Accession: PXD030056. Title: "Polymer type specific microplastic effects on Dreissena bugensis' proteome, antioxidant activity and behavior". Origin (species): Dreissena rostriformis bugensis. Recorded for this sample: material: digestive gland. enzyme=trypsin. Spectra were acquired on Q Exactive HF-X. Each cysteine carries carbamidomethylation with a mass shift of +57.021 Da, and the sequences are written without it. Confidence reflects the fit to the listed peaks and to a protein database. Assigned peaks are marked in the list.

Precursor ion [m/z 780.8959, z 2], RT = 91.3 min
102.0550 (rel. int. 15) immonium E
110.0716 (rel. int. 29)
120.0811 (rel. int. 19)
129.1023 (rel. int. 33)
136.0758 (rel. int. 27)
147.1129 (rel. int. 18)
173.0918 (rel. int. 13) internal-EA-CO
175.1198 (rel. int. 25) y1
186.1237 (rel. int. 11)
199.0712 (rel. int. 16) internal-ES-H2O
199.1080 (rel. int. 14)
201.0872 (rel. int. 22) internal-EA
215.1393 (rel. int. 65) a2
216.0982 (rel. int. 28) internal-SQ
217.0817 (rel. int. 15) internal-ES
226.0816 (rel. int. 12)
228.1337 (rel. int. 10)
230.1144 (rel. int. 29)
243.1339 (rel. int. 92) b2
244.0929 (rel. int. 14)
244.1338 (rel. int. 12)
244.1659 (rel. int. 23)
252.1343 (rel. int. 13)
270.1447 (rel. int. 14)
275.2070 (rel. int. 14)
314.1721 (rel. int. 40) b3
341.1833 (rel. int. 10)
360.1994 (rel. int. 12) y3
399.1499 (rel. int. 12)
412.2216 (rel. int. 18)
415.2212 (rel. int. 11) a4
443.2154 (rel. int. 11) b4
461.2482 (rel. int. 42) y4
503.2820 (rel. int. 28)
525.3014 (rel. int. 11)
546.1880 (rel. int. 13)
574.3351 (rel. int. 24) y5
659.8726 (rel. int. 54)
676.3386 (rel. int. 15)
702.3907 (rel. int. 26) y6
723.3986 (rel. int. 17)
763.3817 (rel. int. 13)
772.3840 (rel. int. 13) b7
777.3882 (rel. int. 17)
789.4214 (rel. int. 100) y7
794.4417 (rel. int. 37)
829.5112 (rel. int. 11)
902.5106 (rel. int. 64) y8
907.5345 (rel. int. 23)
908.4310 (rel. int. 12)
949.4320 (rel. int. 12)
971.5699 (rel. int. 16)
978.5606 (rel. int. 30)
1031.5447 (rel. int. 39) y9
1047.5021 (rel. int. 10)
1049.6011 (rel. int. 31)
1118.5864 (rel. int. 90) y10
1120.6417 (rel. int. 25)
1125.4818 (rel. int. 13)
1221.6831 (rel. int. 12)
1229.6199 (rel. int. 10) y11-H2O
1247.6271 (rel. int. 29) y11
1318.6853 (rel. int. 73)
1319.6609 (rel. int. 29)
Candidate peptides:
#1 IEAESELSQLTNAR 99%
Modified residues: none | Formula: C64H109N19O26 | Error: -1.2 ppm | Share of listed intensity explained: 49% | Bonds covered: 11 of 13 | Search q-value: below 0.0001 | Source protein: Major vault protein (DPMN_006608, A0A9D4MVN2) | Position in protein: 743-756 | Order not fixed by the main ion series: I1-E2, N12-A13